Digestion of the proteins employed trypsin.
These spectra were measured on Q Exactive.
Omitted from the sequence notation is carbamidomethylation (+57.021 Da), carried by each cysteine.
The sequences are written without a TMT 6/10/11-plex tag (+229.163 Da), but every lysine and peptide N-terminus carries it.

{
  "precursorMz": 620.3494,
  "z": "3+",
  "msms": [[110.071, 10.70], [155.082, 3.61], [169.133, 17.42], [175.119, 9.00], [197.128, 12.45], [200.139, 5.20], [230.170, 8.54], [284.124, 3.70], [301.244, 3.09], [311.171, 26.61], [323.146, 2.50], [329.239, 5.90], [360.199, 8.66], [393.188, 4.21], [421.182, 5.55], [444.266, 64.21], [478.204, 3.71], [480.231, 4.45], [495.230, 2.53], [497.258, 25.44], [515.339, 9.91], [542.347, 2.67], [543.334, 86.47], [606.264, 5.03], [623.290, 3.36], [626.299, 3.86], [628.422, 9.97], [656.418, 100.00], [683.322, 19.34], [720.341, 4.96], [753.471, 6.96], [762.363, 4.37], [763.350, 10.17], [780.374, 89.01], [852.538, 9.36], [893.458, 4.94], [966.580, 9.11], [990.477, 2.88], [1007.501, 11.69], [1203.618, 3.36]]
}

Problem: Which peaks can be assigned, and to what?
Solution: 175.119: y1; 360.199: y3; 497.258: y4; 626.299: y5; 683.322: y6; 780.374: y7; 893.458: y8; 1007.501: y9; 1203.618: y11; 329.239: b1; 444.266: b2; 543.334: b3; 656.418: b4; 753.471: b5; 852.538: b6; 966.580: b7; 480.231: y4-NH3; 762.363: y7-H2O; 763.350: y7-NH3; 990.477: y9-NH3; 301.244: a1; 515.339: a3; 628.422: a4; 155.082: internal PG; 169.133: internal PV-CO; 197.128: internal PV; 284.124: internal PGE; 311.171: internal PVN; 323.146: internal HGQ; 421.182: internal PGEH; 478.204: internal PGEHG; 606.264: internal PGEHGQ; 110.071: imm(H); 230.170: cleaved tag

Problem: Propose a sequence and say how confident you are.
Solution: VDVIPVNLPGEHGQR
Match probability: 0.99
Other possibilities: n/a